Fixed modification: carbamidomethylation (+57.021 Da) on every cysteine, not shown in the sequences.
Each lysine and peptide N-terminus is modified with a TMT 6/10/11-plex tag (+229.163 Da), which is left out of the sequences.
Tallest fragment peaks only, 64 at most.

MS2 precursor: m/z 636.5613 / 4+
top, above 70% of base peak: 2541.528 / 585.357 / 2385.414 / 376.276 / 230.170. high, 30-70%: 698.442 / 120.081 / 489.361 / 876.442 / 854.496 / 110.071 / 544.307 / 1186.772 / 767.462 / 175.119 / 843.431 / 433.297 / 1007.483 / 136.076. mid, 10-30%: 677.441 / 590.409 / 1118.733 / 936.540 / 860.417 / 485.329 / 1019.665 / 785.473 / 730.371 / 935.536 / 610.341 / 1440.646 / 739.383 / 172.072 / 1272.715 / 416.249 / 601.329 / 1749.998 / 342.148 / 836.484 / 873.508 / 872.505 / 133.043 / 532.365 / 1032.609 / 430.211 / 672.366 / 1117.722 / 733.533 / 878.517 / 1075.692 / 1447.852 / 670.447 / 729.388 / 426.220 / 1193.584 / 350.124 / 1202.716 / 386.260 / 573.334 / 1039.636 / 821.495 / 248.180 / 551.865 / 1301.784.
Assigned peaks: y1 +R (175.119); y3 +HN (426.220); y5 +AL (610.341); y6 +E (739.383); y7 +H (876.442); y8 +M (1007.483); y10 +SV (1193.584); y12 +SC (1440.646); b1 +W (416.249); b2 +Q (544.307); b3 +Q (672.366); b4 +G (729.388); b5 +N (843.431); y7-NH3 2+ (430.211); H immonium (110.071); F immonium (120.081); C(cam) immonium (133.043); cleaved tag (230.170)
Peptide matches:
- WQQGNIFSCSVMHEALHNR: 0.99
Mods: only the fixed ones
Theoretical neutral mass: 2542.2161 Da
Explained intensity: 29%
Species: Homo sapiens
Observed mass: 2542.216 Da

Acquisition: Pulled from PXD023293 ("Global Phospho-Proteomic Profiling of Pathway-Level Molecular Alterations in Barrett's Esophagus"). The sample is from Homo sapiens. Sample conditions: material: esophageal biopsy; multiplexed: Barrett's esophagus, paired adjacent normal and non-Barrett's control biopsies. The peptides result from digestion with trypsin. MS used: Q Exactive HF-X. Note that fragments of known charge are reported as if singly charged.